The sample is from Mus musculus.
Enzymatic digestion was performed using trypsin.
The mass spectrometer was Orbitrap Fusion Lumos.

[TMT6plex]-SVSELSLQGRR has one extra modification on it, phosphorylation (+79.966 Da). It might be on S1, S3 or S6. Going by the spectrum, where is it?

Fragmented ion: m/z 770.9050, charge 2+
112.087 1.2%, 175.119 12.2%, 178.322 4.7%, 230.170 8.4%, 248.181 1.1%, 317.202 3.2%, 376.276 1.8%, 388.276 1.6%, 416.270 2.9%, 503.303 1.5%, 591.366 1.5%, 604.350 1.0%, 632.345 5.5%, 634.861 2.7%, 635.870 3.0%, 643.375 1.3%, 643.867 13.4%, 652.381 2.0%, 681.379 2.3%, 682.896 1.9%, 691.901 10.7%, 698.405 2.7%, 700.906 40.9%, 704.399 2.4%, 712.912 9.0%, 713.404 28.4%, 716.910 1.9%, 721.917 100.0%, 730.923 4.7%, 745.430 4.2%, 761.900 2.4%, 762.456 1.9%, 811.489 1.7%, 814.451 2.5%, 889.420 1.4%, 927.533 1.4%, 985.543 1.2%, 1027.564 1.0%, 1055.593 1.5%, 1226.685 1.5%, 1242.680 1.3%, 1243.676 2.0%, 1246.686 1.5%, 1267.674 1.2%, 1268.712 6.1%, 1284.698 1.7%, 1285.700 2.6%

The site turns out to be S6: [TMT6plex]-SVSELS[Phospho]LQGRR. ion(s): b3 at 503.303, b4 at 632.345 and b5 at 745.430 | fits: S6 | does not fit: S3. Take b1 at 317.202, b4 at 632.345 and b5 at 745.430: this evidence fits S6 and not S1.

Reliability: 99%
Peak annotations: 721.917 = precursor-98^2 | 175.119 = y1 | 230.170 = whole tag | 1268.712 = b10-98 | 632.345 = b4 | 745.430 = b5 | 317.202 = b1 | 416.270 = b2 | 634.861 = b10-98^2 | 698.405 = y6-98 | 814.451 = b6-98 | 761.900 = precursor-18^2 | 811.489 = y7-98 | 388.276 = a2 | 503.303 = b3 | 1055.593 = b8-98 | 927.533 = b7-98 | 112.087 = imm R-17 | 604.350 = a4 | 1027.564 = y9-98